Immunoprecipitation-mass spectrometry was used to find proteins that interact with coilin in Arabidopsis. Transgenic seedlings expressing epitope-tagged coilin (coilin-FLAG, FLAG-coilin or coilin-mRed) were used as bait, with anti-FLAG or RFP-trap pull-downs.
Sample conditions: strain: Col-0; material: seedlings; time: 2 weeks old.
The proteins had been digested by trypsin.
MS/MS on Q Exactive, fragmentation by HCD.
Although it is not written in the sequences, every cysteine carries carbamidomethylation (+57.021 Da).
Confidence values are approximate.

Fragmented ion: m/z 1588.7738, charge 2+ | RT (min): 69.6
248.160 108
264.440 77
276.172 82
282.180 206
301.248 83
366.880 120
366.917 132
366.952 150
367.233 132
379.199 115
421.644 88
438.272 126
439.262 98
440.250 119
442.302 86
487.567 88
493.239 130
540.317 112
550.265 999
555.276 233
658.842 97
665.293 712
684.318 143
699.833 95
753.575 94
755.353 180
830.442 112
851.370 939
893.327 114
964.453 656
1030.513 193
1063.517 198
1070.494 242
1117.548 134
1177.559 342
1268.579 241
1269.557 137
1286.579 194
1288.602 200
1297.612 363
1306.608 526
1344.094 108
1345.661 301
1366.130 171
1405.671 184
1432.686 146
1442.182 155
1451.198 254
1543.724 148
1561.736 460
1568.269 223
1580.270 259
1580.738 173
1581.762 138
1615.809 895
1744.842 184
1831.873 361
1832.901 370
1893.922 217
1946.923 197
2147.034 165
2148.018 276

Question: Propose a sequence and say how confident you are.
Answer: FKPLAGTDEASLDSEPLVENVLWN(deam)GNMTK
Conf.: firm
Close rivals: none

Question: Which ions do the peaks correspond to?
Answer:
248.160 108 y2
264.440 77 none
276.172 82 b2
282.180 206 int(PLA)
301.248 83 none
366.880 120 none
366.917 132 none
366.952 150 none
367.233 132 none
379.199 115 y3
421.644 88 none
438.272 126 none
439.262 98 none
440.250 119 int(PLAGT)
442.302 86 none
487.567 88 none
493.239 130 y4
540.317 112 b5-NH3
550.265 999 y5
555.276 233 int(PLAGTD)
658.842 97 none
665.293 712 y6
684.318 143 none
699.833 95 none
753.575 94 none
755.353 180 none
830.442 112 b8
851.370 939 y7
893.327 114 none
964.453 656 y8
1030.513 193 b10
1063.517 198 y9
1070.494 242 none
1117.548 134 b11
1177.559 342 y10
1268.579 241 none
1269.557 137 none
1286.579 194 none
1288.602 200 y11-H2O
1297.612 363 none
1306.608 526 y11
1344.094 108 none
1345.661 301 b13
1366.130 171 none
1405.671 184 y12
1432.686 146 b14
1442.182 155 y27-H2O++
1451.198 254 y27++
1543.724 148 b15-H2O
1561.736 460 b15
1568.269 223 none
1580.270 259 precursor-NH3++
1580.738 173 none
1581.762 138 none
1615.809 895 y14
1744.842 184 y15
1831.873 361 y16
1832.901 370 none
1893.922 217 none
1946.923 197 y17
2147.034 165 y19
2148.018 276 none

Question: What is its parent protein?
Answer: Coilin (COIL, Q8RWK8), residues 340 to 368.

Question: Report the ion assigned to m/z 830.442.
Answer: The peak at m/z 830.442 is assigned to b8, which represents the first 8 residues (FKPLAGTD), charge 1+.